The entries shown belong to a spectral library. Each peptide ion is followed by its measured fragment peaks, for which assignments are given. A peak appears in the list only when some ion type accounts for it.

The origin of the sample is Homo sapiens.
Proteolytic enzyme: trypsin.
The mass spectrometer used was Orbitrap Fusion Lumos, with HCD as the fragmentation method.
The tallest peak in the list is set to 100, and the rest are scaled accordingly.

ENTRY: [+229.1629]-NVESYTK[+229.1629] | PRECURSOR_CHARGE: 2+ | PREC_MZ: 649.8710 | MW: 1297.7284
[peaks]
136.076; 3 imm(Y)
230.170; 100 whole tag
316.218; 12 a1+
344.214; 48 b1+
376.277; 40 y1+
415.288; 19 a2+
443.283; 24 b2+
477.326; 24 y2+
544.333; 9 a3+
572.326; 32 b3+
640.392; 14 y3+
640.868; 16 precursor-H2O++
641.359; 17 precursor-NH3++
659.360; 23 b4+
727.423; 37 y4+
804.408; 7 b5-H2O+
822.424; 17 b5+
856.468; 26 y5+
923.478; 15 b6+
955.536; 21 y6+
//
Conf.: high, 99%

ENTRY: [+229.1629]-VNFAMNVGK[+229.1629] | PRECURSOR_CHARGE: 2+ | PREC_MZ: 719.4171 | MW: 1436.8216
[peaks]
120.081; 6 imm(F)
230.170; 100 whole tag
301.244; 24 a1+
329.238; 31 b1+
376.275; 21 y1+
433.297; 44 y2+
443.283; 28 b2+
532.368; 15 y3+
562.355; 16 a3+
590.349; 19 b3+
646.409; 23 y4+
661.388; 26 b4+
710.416; 6 precursor-H2O++
710.906; 29 precursor-NH3++
777.447; 23 y5+
792.429; 19 b5+
848.482; 20 y6+
906.471; 32 b6+
995.551; 11 y7+
1005.532; 11 b7+
1109.600; 29 y8+
//
Conf.: high, 99%

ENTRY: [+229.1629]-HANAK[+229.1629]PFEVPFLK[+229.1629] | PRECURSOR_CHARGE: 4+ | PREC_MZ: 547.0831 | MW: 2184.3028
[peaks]
110.071; 20 imm(H)
120.080; 13 imm(F)
217.133; 37 int(PF-CO)
230.170; 48 whole tag
245.128; 25 int(PF)
276.658; 10 b3++
327.540; 23 b5+++
359.892; 4 b6+++
367.241; 24 y4++
374.172; 16 int(PFE)
376.276; 56 y1+
438.267; 5 b2+
451.929; 7 b8+++
482.295; 5 b5-NH3++
489.361; 67 y2+
490.808; 100 b5++
539.332; 4 b6++
612.868; 14 b7++
623.350; 4 b4+
636.428; 30 y3+
677.391; 89 b8++
726.925; 25 b9++
727.427; 28 b9++ isotope
733.483; 54 y4+
//
Conf.: high, 99%

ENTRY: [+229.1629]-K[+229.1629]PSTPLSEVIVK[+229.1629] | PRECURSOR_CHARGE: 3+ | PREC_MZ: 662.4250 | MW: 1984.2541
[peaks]
230.170; 100 whole tag
294.218; 13 b1++
316.151; 9 int(SEV)
376.276; 80 y1+
386.258; 14 b3++
427.222; 7 int(PLSE)
427.779; 9 b4-H2O++
436.785; 30 b4++
475.344; 78 y2+
541.855; 26 b6++
559.432; 9 a1+
576.366; 10 b7-H2O++
576.861; 13 b7-NH3++
585.368; 27 b7++
587.428; 39 b1+
588.429; 78 y3+
640.881; 12 b8-H2O++
641.385; 14 b8-H2O++ isotope
649.890; 69 b8++
687.496; 22 y4+
699.425; 19 b9++
699.923; 31 y11++
755.967; 7 b10++
816.537; 11 y5+
872.564; 15 b4+
903.570; 26 y6+
1016.647; 8 y7+
1113.703; 12 y8+
//
Conf.: high, 99%

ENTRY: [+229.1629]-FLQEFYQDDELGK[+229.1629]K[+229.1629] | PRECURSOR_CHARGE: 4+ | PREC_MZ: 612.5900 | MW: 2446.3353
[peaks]
120.081; 47 imm(F)
136.076; 52 imm(Y)
230.170; 20 whole tag
244.093; 3 int(QD)
245.077; 3 int(DE)
292.130; 6 int(YQ)
349.244; 3 a1+
367.271; 3 y2++
376.277; 10 y1+
377.240; 15 b1+
395.782; 36 y3++
452.324; 30 y4++
490.324; 28 b2+
507.840; 7 y5-H2O++
516.846; 34 y5++
574.359; 46 y6++
590.389; 4 a3+
618.382; 36 b3+
622.867; 4 y7-H2O++
631.873; 83 y7++
686.894; 17 y8-H2O++
687.390; 41 y8-NH3++
695.902; 55 y8++
719.429; 14 a4+
730.405; 3 b4-NH3+
747.424; 100 b4+
768.428; 3 y9-H2O++
777.433; 37 y9++
790.554; 4 y3+
850.971; 7 y10++
866.498; 13 a5+
894.492; 59 b5+
1029.564; 4 a6+
1057.554; 10 b6+
//
Conf.: high, 99%